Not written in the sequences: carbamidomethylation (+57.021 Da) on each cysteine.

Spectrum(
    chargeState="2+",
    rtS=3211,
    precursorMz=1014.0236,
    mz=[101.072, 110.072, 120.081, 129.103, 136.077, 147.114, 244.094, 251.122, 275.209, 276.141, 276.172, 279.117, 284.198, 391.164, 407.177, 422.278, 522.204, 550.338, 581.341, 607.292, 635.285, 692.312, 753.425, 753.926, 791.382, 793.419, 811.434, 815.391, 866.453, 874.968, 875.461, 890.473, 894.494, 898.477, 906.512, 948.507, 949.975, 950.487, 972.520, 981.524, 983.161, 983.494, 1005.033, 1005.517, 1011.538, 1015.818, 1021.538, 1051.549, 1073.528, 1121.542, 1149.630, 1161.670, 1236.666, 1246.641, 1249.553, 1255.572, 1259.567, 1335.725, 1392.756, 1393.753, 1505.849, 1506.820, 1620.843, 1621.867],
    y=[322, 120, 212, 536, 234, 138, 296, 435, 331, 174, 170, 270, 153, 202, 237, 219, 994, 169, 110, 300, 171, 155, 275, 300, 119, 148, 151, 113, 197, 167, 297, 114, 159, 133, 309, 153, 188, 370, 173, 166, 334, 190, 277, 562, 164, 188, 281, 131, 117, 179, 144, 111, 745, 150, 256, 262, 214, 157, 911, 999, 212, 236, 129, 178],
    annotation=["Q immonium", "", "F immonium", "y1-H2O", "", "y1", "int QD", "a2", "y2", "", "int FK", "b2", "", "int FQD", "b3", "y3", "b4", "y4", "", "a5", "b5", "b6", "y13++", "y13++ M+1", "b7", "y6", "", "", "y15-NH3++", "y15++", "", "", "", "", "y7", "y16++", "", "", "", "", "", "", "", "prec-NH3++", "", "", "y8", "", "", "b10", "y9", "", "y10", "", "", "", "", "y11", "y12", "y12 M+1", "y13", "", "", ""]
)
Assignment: MFQDIGVSKDLNEQFKK
How sure: 99%
Modifications: none
Elemental formula: C90H143N23O28S
Calculated mass: 2026.0194 Da
Share of listed intensity explained: 66%
Cleavages seen: 15 of 16
Taxon: Homo sapiens
Observed mass: 2026.033 Da

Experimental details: The material is from Homo sapiens. Sample details: extract: whole proteome; method: triplex SILAC (light/medium/heavy), basic reversed-phase fractionation, Q Exactive; silac mix: light DMSO, medium lenalidomide 1 uM, heavy lenalidomide 10 uM; fraction: 14. Protease used: trypsin. Frag. method: HCD.